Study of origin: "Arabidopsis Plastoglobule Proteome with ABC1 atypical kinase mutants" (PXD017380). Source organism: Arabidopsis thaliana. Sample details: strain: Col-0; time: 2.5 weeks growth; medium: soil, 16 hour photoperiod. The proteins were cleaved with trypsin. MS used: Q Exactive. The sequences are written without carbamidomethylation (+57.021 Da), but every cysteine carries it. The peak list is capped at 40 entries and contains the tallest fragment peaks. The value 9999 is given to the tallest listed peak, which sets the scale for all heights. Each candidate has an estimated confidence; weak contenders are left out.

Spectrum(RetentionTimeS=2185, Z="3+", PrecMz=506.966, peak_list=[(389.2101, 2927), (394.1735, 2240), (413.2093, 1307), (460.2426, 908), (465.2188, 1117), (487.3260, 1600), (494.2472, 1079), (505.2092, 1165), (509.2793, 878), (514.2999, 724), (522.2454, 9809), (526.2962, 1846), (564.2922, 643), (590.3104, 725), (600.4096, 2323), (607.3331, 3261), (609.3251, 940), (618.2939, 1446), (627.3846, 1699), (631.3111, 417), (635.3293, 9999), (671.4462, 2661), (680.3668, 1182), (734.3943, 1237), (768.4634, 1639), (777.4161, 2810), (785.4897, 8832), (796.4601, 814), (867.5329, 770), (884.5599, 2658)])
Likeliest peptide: HAANAGLVNALNLIK
Confidence: 99%
Formula: C67H115N21O19 | Calculated monoisotopic mass: 1517.8678 Da | Matched intensity: 69% | Backbone bonds with an ion: 7 of 14 | Order not shown by the fragments: H1-A5, N12-K15
Peak identities: [(460.2426, "b10^2+"), (465.2188, "b5"), (487.3260, "y4"), (494.2472, "a6"), (522.2454, "b6"), (600.4096, "y5"), (607.3331, "a7"), (635.3293, "b7"), (671.4462, "y6"), (734.3943, "b8"), (768.4634, "y7-NH3"), (785.4897, "y7"), (867.5329, "y8-NH3"), (884.5599, "y8")]